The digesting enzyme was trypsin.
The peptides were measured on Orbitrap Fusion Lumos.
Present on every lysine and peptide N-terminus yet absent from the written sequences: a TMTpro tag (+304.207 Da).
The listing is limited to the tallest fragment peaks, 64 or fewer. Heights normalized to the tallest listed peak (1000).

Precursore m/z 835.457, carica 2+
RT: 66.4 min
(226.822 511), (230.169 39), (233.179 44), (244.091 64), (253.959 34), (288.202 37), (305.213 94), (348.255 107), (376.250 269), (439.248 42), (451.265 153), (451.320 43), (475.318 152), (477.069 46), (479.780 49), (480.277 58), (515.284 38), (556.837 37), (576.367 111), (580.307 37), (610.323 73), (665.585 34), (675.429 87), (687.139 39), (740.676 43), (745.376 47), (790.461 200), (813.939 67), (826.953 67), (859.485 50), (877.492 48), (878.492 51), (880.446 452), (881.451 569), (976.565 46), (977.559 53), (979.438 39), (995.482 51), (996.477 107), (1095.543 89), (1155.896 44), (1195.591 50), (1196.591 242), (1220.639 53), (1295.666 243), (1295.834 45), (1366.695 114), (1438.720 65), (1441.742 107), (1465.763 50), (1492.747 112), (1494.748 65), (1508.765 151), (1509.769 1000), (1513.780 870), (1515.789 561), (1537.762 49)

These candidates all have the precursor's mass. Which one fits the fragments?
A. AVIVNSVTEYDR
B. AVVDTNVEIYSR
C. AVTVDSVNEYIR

C = AVTVDSVNEYIR. Matched b and y ion counts: 3 for A, 5 for B and 13 for C.

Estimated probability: 0.99
What each peak is: 288.202 = y2, 451.265 = y3, 580.307 = y4, 880.446 = y7, 995.482 = y8, 1195.591 = y10, 376.250 = b1, 475.318 = b2, 576.367 = b3, 675.429 = b4, 790.461 = b5, 877.492 = b6, 976.565 = b7, 859.485 = b6-H2O, 348.255 = a1, 305.213 = intact tag, 878.492 = b6 isotope